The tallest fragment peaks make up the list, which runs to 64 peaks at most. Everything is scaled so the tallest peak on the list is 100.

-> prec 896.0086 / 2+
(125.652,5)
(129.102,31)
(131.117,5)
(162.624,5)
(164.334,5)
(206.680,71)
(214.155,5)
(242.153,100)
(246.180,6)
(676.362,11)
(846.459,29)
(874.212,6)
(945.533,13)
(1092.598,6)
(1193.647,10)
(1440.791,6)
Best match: IQIKDTFVGISGTNAVK
Certainty: high
Molecular formula: C80H135N21O25
Precursor error: +4.9 ppm
Share of listed intensity explained: 35%
Species: Pyrococcus furiosus
Precursor neutral mass: 1790.003 Da
Residues whose order the peaks leave open: I1-D5, G9-I10, S11-A15, V16-K17
Explained peaks:
(125.652,5) [unassigned]
(129.102,31) [y1-H2O+]
(131.117,5) [unassigned]
(162.624,5) [unassigned]
(164.334,5) [unassigned]
(206.680,71) [unassigned]
(214.155,5) [a2+]
(242.153,100) [unassigned]
(246.180,6) [y2+]
(676.362,11) [y7+]
(846.459,29) [b7+]
(874.212,6) [unassigned]
(945.533,13) [b8+]
(1092.598,6) [y11+]
(1193.647,10) [y12+]
(1440.791,6) [unassigned]

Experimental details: Derived from Pyrococcus furiosus. The proteins were cleaved with trypsin. The measurements were made on Q Exactive HF.